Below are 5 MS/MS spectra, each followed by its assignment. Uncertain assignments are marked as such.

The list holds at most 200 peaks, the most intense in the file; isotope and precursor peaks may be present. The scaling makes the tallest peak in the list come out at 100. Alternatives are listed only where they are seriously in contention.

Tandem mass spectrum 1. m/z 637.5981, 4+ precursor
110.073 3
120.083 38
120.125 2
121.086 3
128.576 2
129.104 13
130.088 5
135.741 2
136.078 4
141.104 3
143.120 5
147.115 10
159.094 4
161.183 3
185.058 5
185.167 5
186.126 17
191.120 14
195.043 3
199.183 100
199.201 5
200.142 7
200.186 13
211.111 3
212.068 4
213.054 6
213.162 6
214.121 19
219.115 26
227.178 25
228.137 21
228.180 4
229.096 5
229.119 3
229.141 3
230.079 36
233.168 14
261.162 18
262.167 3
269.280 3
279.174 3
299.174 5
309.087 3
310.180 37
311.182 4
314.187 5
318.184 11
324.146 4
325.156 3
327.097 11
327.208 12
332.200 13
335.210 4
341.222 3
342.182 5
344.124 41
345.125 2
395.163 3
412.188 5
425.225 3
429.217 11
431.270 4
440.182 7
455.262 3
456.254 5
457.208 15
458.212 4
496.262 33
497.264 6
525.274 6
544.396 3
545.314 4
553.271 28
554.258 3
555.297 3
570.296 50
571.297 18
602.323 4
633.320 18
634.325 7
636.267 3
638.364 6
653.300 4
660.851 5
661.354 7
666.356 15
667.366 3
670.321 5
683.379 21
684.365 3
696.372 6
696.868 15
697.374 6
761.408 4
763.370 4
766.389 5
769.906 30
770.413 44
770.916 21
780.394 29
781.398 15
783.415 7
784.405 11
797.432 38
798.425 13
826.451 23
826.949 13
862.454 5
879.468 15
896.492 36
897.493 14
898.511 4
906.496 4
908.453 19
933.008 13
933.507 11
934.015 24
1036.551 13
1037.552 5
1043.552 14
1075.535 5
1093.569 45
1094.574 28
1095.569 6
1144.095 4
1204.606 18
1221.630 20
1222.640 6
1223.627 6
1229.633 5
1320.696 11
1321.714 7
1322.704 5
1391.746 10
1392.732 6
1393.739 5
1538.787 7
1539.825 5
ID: LIDNNINVIFAVQGKQFHWYK (very high)
What each peak is:
* 110.073 = imm(H)
* 120.083 = imm(F)
* 121.086 = imm(F) 13C
* 129.104 = y1-H2O
* 130.088 = y1-NH3
* 136.078 = imm(Y)
* 147.115 = y1
* 159.094 = imm(W)
* 185.167 = int VI-CO
* 186.126 = int GK
* 191.120 = int FA-CO
* 199.183 = a2
* 200.142 = int NI-CO
* 200.186 = a2 13C
* 213.162 = int VI
* 214.121 = int NV
* 219.115 = int FA
* 227.178 = b2
* 228.137 = int NI
* 228.180 = b2 13C
* 229.096 = int NN
* 229.119 = int ID
* 230.079 = int DN
* 233.168 = int IF-CO
* 261.162 = int IF
* 262.167 = int IF 13C
* 299.174 = int AVQ
* 310.180 = y2
* 311.182 = y2 13C
* 314.187 = int QGK
* 318.184 = int FAV
* 327.208 = int INV
* 332.200 = int IFA
* 342.182 = int NNI
* 344.124 = int DNN
* 345.125 = int DNN 13C
* 431.270 = int VIFA
* 456.254 = b4
* 457.208 = int IDNN
* 458.212 = int IDNN 13C
* 496.262 = y3
* 497.264 = y3 13C
* 553.271 = b5-NH3
* 570.296 = b5
* 571.297 = b5 13C
* 633.320 = y4
* 634.325 = y4 13C
* 660.851 = y10^2
* 661.354 = y10^2 13C
* 666.356 = b6-NH3
* 683.379 = b6
* 696.372 = y11^2
* 763.370 = y5-NH3
* 769.906 = y12^2
* 770.413 = y12^2 13C
* 770.916 = y12^2 13C2
* 780.394 = y5
* 781.398 = y5 13C
* 797.432 = b7
* 826.451 = y13^2
* 826.949 = y13^2 13C
* 879.468 = b8-NH3
* 896.492 = b8
* 897.493 = b8 13C
* 908.453 = y6
* 933.008 = y15^2
* 933.507 = y15^2 13C
* 934.015 = y15^2 13C2
* 1036.551 = y7
* 1037.552 = y7 13C
* 1093.569 = y8
* 1094.574 = y8 13C
* 1095.569 = y8 13C2
* 1204.606 = y9-NH3
* 1221.630 = y9
* 1222.640 = y9 13C
* 1320.696 = y10
* 1391.746 = y11

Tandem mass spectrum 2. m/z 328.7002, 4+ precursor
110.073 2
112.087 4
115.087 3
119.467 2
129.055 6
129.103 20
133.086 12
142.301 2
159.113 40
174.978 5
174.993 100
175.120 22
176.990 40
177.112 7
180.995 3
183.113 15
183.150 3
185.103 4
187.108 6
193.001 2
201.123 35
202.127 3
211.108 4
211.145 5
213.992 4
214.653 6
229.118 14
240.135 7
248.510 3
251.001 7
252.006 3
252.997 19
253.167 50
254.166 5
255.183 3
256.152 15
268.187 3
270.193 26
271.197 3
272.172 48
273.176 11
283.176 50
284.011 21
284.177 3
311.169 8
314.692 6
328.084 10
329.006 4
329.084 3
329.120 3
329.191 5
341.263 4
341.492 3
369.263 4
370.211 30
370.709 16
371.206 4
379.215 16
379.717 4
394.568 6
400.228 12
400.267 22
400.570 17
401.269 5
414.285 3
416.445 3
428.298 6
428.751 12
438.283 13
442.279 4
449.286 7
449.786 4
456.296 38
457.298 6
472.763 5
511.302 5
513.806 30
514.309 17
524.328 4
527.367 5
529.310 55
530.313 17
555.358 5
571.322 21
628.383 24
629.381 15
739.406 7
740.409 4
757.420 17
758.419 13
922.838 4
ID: IRVSVEVEKPR (very high)
What each peak is:
* 112.087 = imm(R-NH3)
* 159.113 = int VS-CO
* 175.120 = y1
* 187.108 = int VS
* 201.123 = int VE-CO
* 202.127 = int VE-CO 13C
* 211.108 = int VE-H2O
* 229.118 = int VE
* 253.167 = b2-NH3
* 256.152 = y4-H2O^2
* 270.193 = b2
* 271.197 = b2 13C
* 272.172 = y2
* 273.176 = y2 13C
* 314.692 = y5^2
* 341.263 = a3
* 369.263 = b3
* 370.211 = y6-H2O^2
* 370.709 = y6-H2O^2 13C
* 379.215 = y6^2
* 379.717 = y6^2 13C
* 400.228 = y10^3
* 400.267 = y3
* 401.269 = y3 13C
* 428.298 = a4
* 428.751 = y7^2
* 438.283 = b4-H2O
* 442.279 = int RVSV
* 456.296 = b4
* 457.298 = b4 13C
* 511.302 = y4-H2O
* 527.367 = a5
* 529.310 = y4
* 530.313 = y4 13C
* 555.358 = b5
* 628.383 = y5
* 629.381 = y5 13C
* 739.406 = y6-H2O
* 740.409 = y6-H2O 13C
* 757.420 = y6
* 758.419 = y6 13C

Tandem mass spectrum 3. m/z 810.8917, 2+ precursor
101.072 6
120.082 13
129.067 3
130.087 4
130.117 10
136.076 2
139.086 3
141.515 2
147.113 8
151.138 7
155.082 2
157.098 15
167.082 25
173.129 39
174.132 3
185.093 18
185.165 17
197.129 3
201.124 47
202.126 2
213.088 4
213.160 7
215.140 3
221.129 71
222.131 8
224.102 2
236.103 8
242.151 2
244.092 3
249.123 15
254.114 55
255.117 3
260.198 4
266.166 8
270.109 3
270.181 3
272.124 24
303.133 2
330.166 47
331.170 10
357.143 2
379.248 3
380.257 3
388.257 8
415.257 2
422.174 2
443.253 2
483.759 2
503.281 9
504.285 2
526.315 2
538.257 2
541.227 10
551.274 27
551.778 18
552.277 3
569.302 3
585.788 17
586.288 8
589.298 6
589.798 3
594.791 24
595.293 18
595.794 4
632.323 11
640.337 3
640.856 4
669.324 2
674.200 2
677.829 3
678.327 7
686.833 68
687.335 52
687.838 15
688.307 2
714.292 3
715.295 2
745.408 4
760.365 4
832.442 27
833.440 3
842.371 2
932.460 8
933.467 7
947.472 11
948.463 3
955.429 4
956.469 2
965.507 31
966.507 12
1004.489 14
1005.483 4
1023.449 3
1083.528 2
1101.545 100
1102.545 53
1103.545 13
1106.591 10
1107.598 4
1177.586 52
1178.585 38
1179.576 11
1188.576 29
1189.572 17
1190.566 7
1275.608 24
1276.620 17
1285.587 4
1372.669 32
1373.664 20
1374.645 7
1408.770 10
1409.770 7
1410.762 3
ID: TFPSSPGDSLEDQLK (very high)
What each peak is:
* 101.072 = imm(Q)
* 120.082 = imm(F)
* 130.087 = y1-NH3
* 147.113 = y1
* 155.082 = int PG
* 157.098 = int PS-CO
* 167.082 = int PS-H2O
* 173.129 = int SL-CO
* 174.132 = int SL-CO 13C
* 185.093 = int PS
* 201.124 = int SL
* 202.126 = int SL 13C
* 221.129 = a2
* 222.131 = a2 13C
* 242.151 = int QL
* 244.092 = int DQ
* 249.123 = b2
* 254.114 = int PSS-H2O
* 255.117 = int PSS-H2O 13C
* 260.198 = y2
* 270.109 = int PGD
* 272.124 = int PSS
* 330.166 = int SLE
* 331.170 = int SLE 13C
* 357.143 = int SPGD
* 388.257 = y3
* 503.281 = y4
* 504.285 = y4 13C
* 541.227 = int PSSPGD
* 551.274 = y10^2
* 551.778 = y10^2 13C
* 552.277 = y10^2 13C2
* 585.788 = y11-H2O^2
* 586.288 = y11-H2O^2 13C
* 594.791 = y11^2
* 595.293 = y11^2 13C
* 595.794 = y11^2 13C2
* 632.323 = y5
* 677.829 = y13-H2O^2
* 678.327 = y13-NH3^2
* 686.833 = y13^2
* 687.335 = y13^2 13C
* 687.838 = y13^2 13C2
* 745.408 = y6
* 760.365 = y14^2
* 832.442 = y7
* 833.440 = y7 13C
* 947.472 = y8
* 1004.489 = y9
* 1083.528 = y10-H2O
* 1101.545 = y10
* 1102.545 = y10 13C
* 1103.545 = y10 13C2
* 1188.576 = y11
* 1189.572 = y11 13C
* 1190.566 = y11 13C2
* 1275.608 = y12
* 1276.620 = y12 13C
* 1372.669 = y13
* 1373.664 = y13 13C

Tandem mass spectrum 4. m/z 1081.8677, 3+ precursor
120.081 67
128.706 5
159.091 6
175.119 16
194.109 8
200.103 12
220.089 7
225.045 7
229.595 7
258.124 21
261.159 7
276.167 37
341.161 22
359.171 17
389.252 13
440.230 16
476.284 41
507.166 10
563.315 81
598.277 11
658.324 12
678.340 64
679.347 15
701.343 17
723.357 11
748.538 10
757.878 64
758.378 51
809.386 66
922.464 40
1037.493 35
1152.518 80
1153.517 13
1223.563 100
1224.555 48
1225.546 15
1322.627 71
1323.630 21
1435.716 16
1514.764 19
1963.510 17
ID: AWTVGWC(cam)VELLQAFFLVADDIMDSSLTR (very high)
What each peak is:
* 120.081 = imm(F)
* 159.091 = imm(W)
* 175.119 = y1
* 200.103 = int QA
* 258.124 = b2
* 261.159 = int FL
* 276.167 = y2
* 341.161 = b3-H2O
* 359.171 = b3
* 389.252 = y3
* 440.230 = b4-H2O
* 476.284 = y4
* 563.315 = y5
* 678.340 = y6
* 679.347 = y6 13C
* 701.343 = b6
* 809.386 = y7
* 922.464 = y8
* 1037.493 = y9
* 1152.518 = y10
* 1153.517 = y10 13C
* 1223.563 = y11
* 1322.627 = y12
* 1323.630 = y12 13C
* 1435.716 = y13
* 1514.764 = b13

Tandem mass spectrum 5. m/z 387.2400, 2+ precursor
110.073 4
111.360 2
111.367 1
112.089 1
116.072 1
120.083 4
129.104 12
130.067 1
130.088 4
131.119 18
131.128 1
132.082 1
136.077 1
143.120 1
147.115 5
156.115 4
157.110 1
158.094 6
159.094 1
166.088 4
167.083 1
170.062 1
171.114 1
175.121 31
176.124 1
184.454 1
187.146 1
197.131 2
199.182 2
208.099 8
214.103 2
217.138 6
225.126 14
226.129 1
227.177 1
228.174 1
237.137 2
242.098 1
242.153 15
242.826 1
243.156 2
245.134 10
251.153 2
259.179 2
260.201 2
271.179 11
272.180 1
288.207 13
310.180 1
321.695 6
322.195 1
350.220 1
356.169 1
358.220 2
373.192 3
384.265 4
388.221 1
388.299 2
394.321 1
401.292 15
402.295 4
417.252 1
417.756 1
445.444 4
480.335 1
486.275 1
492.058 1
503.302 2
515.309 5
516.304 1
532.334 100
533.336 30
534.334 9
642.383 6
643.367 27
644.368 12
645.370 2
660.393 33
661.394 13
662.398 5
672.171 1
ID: IQMLLR (moderate) or IQMIIR (very low) or LQMLLR (very low)
The I/L forms fit the peaks equally well.
What each peak is, assuming the first:
* 112.089 = imm(R-NH3)
* 157.110 = y1-H2O
* 158.094 = y1-NH3
* 175.121 = y1
* 176.124 = y1 13C
* 199.182 = int LL-CO
* 217.138 = int ML-CO
* 225.126 = b2-NH3
* 226.129 = b2-NH3 13C
* 227.177 = int LL
* 242.153 = b2
* 243.156 = b2 13C
* 245.134 = int ML
* 271.179 = y2-NH3
* 272.180 = y2-NH3 13C
* 288.207 = y2
* 356.169 = b3-NH3
* 358.220 = int MLL
* 373.192 = b3
* 384.265 = y3-NH3
* 401.292 = y3
* 402.295 = y3 13C
* 486.275 = b4
* 515.309 = y4-NH3
* 532.334 = y4
* 533.336 = y4 13C
* 643.367 = y5-NH3
* 644.368 = y5-NH3 13C
* 645.370 = y5-NH3 13C2
* 660.393 = y5
* 661.394 = y5 13C
* 662.398 = y5 13C2

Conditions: Sampled organism(s): Homo sapiens. Peptides were generated by digestion with trypsin. MS2 fragmentation method: HCD.